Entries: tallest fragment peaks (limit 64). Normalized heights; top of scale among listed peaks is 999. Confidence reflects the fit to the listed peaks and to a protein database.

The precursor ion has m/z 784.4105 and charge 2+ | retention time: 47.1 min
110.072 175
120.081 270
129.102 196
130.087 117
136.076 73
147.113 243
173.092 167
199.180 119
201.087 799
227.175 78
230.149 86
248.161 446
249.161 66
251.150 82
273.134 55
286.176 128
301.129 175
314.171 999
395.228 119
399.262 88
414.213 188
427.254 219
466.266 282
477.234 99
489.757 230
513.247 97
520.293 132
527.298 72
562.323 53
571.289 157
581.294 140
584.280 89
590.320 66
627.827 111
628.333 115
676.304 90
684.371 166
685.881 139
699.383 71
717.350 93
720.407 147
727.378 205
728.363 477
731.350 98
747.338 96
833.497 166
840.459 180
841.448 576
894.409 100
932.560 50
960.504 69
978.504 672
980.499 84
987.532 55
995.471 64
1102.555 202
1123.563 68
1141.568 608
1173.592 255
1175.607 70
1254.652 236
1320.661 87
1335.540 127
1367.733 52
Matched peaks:
y1: 147.113
y2: 248.161
y3: 395.228
y4: 466.266
y5: 581.294
y6: 728.363
y7: 841.448
y8: 978.504
y8^2: 489.757
y9: 1141.568
y9^2: 571.289
y10: 1254.652
y10^2: 627.827
y11: 1367.733
y11^2: 684.371
b2: 201.087
b3: 314.171
b4: 427.254
b5: 590.320
b6: 727.378
b7: 840.459
b8: 987.532
b9: 1102.555
b10: 1173.592
b11: 1320.661
y1-H2O: 129.102
y1-NH3: 130.087
y2-H2O: 230.149
y8-H2O: 960.504
y9-H2O: 1123.563
a2: 173.092
a3: 286.176
a4: 399.262
a5: 562.323
a6: 699.383
II-CO internal: 199.180
II internal: 227.175
HL internal: 251.150
YH-CO internal: 273.134
YH internal: 301.129
IYH internal: 414.213
HLFD internal: 513.247
IIYH internal: 527.298
imm. H: 110.072
imm. F: 120.081
imm. Y: 136.076
y10^2+i: 628.333
Candidate peptides: {"AEIIYHLFDAFTK": 0.99}
Calculated monoisotopic mass: 1566.8082 Da
Intensity explained: 86%
Protein match: Eukaryotic translation initiation factor 5B (EIF5B, O60841)
Measured neutral mass: 1566.806 Da
Residues whose order the peaks leave open: A1-E2

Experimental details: Species of origin: Homo sapiens. Experimental condition: run type: fraction series; strain: Hep3B; material: cells; health: hepatocellular carcinoma; method: Q Exactive, data-dependent LC-MS/MS; fraction: fraction 20. The data were collected using HCD fragmentation.